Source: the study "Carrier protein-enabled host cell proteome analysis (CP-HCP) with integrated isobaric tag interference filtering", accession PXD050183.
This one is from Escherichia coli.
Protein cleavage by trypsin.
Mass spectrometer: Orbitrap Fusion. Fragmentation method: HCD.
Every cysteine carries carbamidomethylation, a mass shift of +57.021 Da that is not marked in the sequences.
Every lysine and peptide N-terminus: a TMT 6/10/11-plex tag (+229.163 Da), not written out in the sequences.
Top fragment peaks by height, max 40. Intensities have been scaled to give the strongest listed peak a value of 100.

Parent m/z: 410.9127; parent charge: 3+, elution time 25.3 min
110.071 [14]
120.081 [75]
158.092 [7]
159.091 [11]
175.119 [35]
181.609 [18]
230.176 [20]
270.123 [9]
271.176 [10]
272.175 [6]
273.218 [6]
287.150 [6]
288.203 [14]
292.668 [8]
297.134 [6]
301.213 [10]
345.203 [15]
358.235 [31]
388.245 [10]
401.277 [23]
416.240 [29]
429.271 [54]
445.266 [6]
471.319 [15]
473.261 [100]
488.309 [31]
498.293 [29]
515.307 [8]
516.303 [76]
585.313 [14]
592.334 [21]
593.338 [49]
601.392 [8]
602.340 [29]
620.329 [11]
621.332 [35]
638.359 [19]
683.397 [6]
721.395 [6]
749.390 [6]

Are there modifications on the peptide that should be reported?
No modifications to list.

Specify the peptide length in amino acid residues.
It contains 9 residues.

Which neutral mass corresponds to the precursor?
Applying (m/z − 1.00728) × 3 yields 1229.716 Da.

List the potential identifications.
1) AGASIQWLR: confident

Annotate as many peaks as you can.
y1-NH3+ 158.092 | immonium W 159.091 | y1+ 175.119 | y2-NH3+ 271.176 | a1+ 273.218 | y2+ 288.203 | b1+ 301.213 | b2+ 358.235 | a3+ 401.277 | b3+ 429.271 | a4+ 488.309 | b4-H2O+ 498.293 | b4+ 516.303 | y4-NH3+ 585.313 | y4+ 602.340

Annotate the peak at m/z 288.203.
Peak m/z 288.203 -> y2+: the last 2 residues (LR), charge 1+.

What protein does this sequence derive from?
Glycerol kinase (glpK, P0A6F4), residues 310 to 318.